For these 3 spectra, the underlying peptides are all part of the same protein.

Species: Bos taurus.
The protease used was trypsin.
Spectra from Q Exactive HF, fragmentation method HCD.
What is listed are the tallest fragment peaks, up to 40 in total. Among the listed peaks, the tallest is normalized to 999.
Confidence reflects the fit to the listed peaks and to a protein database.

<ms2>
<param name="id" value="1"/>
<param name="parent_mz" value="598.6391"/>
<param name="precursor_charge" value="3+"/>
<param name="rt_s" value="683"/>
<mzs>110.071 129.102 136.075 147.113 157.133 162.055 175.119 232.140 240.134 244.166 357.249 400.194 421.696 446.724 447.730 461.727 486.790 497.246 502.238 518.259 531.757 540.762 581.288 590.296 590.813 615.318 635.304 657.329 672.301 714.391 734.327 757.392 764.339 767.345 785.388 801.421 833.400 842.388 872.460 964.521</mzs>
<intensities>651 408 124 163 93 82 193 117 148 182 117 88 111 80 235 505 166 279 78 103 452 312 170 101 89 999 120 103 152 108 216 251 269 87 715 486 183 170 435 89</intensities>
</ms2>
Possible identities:
#1 RQDQGSLHASVPSAQGR: 99%
Ion assignments: 110.071 is imm(H), 175.119 is y1, 232.140 is y2, 400.194 is b3, 461.727 is b8²⁺, 497.246 is b9²⁺, 531.757 is b10-H2O²⁺, 540.762 is b10²⁺, 581.288 is b11-H2O²⁺, 590.296 is b11²⁺, 615.318 is y6, 672.301 is b6, 714.391 is y7, 757.392 is a7, 785.388 is b7, 801.421 is y8, 872.460 is y9

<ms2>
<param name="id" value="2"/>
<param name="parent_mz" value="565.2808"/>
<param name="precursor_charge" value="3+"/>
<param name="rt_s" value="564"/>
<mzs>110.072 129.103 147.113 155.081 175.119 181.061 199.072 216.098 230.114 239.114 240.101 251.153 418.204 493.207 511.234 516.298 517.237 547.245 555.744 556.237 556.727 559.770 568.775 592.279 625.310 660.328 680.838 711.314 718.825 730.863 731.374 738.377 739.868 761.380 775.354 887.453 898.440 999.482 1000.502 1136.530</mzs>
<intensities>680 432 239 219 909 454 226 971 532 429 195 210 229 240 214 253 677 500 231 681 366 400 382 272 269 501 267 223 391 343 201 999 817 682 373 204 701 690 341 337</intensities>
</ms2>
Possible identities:
#1 SQTQIHTHTLEQDR: 99%
Ion assignments: 110.072 is imm(H), 175.119 is y1, 199.072 is b2-NH3, 216.098 is b2, 230.114 is internal-QT, 239.114 is internal-HT, 418.204 is y3, 547.245 is y4, 559.770 is y9-H2O²⁺, 568.775 is y9²⁺, 625.310 is y10²⁺, 660.328 is y5, 680.838 is y11-NH3²⁺, 730.863 is y12-H2O²⁺, 739.868 is y12²⁺, 761.380 is y6, 898.440 is y7, 999.482 is y8, 1136.530 is y9

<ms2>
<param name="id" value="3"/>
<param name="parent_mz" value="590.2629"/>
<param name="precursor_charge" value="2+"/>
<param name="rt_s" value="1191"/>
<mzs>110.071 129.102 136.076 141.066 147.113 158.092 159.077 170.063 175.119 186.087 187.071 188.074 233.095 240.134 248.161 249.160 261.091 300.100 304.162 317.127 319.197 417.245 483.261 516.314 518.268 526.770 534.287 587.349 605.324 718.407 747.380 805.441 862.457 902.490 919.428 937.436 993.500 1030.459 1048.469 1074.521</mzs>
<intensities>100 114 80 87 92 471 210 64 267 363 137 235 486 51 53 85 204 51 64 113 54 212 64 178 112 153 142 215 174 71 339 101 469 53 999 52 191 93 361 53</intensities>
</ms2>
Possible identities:
#1 MEGDC[+57.0215]AVLER: 99%
Ion assignments: 158.092 is y1-NH3, 159.077 is internal-EG-CO, 175.119 is y1, 187.071 is internal-EG, 233.095 is a2, 261.091 is b2, 300.100 is b3-H2O, 304.162 is y2, 417.245 is y3, 516.314 is y4, 587.349 is y5, 747.380 is y6, 919.428 is y8, 1030.459 is y9-H2O, 1048.469 is y9

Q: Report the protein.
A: Cornulin (CRNN, A0A3Q1M0A1).

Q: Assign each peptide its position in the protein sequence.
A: MEGDCAVLER (21-30), SQTQIHTHTLEQDR (495-508), RQDQGSLHASVPSAQGR (800-816).

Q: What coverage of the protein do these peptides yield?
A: 41 of 841 residues; coverage 5%.